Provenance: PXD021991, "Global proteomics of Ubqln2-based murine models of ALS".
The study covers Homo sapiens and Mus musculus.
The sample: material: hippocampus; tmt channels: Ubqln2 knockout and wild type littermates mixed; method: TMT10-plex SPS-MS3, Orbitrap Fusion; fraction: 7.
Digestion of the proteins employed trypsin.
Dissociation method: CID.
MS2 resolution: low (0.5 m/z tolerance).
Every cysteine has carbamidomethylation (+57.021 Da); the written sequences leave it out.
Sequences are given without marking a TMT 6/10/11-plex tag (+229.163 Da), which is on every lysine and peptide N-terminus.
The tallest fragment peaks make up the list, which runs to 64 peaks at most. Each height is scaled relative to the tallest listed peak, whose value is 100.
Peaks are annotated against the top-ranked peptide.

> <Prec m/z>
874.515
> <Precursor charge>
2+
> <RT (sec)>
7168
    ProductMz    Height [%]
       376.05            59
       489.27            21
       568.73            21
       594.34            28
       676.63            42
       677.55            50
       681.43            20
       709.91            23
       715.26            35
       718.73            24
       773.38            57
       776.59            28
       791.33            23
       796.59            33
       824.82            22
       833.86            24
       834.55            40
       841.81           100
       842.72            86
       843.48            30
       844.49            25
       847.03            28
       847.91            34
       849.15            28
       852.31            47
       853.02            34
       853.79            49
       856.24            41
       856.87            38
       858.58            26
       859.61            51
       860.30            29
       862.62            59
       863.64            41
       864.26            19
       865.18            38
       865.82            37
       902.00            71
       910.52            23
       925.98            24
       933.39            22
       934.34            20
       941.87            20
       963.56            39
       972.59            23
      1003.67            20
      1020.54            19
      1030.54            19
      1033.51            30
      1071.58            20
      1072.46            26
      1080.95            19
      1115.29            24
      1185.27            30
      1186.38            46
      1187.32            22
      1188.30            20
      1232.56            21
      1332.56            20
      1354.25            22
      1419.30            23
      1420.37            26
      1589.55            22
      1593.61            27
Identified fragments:
  376.05 y1
  677.55 y4
  865.18 precursor-H2O(2+)
  715.26 b5
  1033.51 y7
  776.59 y5
  972.59 b7
  489.27 y2
  1071.58 b8
  1332.56 y10
Best match: VSGLEEQVSTLK (confident, 99%)
Mods: only the fixed ones | Molecular formula: C71[13C]8H136N16[15N]2O25 | Cleavages seen: 6 of 11 | Source protein: Rootletin (Crocc, Q8CJ40) | Position in protein: 1975-1986 | Organism: Mus musculus | Observed mass: 1747.015 Da | Stretches of unproven order: V1-S2, G3-E5, E6-Q7, S9-T10